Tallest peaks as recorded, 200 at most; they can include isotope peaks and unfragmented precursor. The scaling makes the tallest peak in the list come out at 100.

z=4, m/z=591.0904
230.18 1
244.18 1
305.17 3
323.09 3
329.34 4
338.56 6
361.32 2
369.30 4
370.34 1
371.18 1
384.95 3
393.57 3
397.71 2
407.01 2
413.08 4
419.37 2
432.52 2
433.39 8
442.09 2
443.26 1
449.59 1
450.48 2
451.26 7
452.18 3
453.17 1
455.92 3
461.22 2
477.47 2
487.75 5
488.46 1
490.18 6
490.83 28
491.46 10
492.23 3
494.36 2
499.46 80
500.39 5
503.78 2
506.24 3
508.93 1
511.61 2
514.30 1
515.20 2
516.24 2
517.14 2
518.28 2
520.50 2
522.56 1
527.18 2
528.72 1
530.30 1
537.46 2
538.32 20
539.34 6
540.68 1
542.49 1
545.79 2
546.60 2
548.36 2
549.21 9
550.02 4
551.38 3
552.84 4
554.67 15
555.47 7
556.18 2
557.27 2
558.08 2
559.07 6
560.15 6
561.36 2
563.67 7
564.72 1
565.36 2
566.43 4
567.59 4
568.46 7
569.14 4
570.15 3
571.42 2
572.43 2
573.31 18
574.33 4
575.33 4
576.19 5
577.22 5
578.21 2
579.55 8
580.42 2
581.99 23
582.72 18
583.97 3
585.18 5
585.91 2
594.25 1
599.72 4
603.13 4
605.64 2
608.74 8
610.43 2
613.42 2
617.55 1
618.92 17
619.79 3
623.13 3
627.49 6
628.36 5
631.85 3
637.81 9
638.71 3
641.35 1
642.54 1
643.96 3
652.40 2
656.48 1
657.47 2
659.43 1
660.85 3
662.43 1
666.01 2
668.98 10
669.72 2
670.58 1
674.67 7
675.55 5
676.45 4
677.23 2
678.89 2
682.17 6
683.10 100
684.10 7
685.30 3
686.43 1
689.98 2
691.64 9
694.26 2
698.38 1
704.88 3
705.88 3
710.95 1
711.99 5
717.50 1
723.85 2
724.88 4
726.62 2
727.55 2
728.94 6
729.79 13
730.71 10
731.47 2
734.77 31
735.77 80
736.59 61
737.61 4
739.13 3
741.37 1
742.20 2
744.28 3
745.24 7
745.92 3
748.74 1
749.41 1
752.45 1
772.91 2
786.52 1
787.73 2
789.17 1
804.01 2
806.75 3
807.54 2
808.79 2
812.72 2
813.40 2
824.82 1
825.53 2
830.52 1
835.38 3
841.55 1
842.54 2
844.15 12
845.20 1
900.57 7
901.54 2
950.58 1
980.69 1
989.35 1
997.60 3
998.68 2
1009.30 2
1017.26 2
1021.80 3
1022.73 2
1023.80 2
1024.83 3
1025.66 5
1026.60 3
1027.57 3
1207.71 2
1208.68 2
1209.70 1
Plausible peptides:
1) (tmtpro)-K(tmtpro)GADQQQPPQHSK(tmtpro) | very high
Modified residues: a TMTpro tag on the N-terminus, a TMTpro tag on K1 and a TMTpro tag on K13
Bond coverage: 7 of 12
From protein: Roquin-1 (RC3H1, Q5TC82)
Position in protein: 401-413
Species: Homo sapiens
Neutral mass: 2360.332 Da
Annotated peaks:
m/z 683.10: b7++
m/z 499.46: y6++
m/z 490.83: b4++ or y6-NH3++
m/z 538.32: y2
m/z 618.92: b6++
m/z 844.15: b10++
m/z 691.64: y9++
m/z 637.81: b12+++
m/z 608.74: b11+++
m/z 433.39: b3++ or y1-H2O
m/z 900.57: y5
m/z 539.34: y2 M+1
m/z 997.60: y6
m/z 901.54: y5 M+1
m/z 998.68: y6 M+1

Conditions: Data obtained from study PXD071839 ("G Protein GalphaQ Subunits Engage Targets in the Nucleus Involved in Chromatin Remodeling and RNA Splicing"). Organism(s): Homo sapiens. Conditions of this sample: strain: HEK293A; material: cells; extract: streptavidin pulldown of biotinylated proteins; multiplexed conditions: Galphaq(Q209L)-TurboID, Galphaq(wild type)-TurboID, TurboID-CaaX control. Cleaved with trypsin. Instrument: Orbitrap Fusion (fragmentation by CID). Fragment tolerance: 0.5 m/z.